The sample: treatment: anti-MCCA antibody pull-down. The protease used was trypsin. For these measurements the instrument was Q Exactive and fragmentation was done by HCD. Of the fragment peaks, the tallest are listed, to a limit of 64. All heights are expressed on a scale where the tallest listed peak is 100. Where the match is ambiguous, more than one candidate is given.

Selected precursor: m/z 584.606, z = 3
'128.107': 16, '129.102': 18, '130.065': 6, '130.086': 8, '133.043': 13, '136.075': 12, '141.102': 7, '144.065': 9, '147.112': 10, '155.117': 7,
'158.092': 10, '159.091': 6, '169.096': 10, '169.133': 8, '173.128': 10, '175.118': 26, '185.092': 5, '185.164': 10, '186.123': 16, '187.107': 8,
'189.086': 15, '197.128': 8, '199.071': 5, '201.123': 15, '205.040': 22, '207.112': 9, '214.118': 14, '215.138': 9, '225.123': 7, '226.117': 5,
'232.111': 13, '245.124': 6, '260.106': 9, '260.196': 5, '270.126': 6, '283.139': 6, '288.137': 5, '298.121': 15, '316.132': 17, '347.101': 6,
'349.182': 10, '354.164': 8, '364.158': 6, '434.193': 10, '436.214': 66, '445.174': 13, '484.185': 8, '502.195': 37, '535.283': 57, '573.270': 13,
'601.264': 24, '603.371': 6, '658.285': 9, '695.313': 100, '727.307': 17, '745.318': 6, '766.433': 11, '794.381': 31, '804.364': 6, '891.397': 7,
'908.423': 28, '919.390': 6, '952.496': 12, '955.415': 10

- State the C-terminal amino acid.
  It is arginine (R).

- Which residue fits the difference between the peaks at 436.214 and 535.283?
  A gap of 99.069 fits valine (V), residue mass 99.068.

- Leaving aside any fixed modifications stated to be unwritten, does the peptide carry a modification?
  Yes. Reportable: acetylation on the N-terminus, carbamidomethylation on C2 and carbamidomethylation on C11.

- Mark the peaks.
  175.118: y1 +R, 349.182: y3 +SS, 436.214: y4 +S, 535.283: y5 +V, 695.313: y6 +C[+57.0215], 794.381: y7 +V, 908.423: y8 +N, 316.132: b2 +[+42.0106]-LC[+57.0215], 445.174: b3 +E, 502.195: b4 +G, 601.264: b5 +V, 658.285: b6 +G, 745.318: b7 +S, 158.092: y1-17, 245.124: y2-17, 891.397: y8-17, 298.121: b2-18, 484.185: b4-18, 727.307: b7-18, 128.107: a1, 288.137: a2, 573.270: a5, 169.096: internal-SV-18, 186.123: internal-VN-28, 187.107: internal-SV, 214.118: internal-VN, 232.111: internal-VC[+57.0215]-28, 260.106: internal-VC[+57.0215], 347.101: internal-C[+57.0215]EG, 133.043: C(cam) immonium

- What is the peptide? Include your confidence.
  1) [+42.0106]-LC[+57.0215]EGVGSVNVC[+57.0215]VSSSR (fairly confident)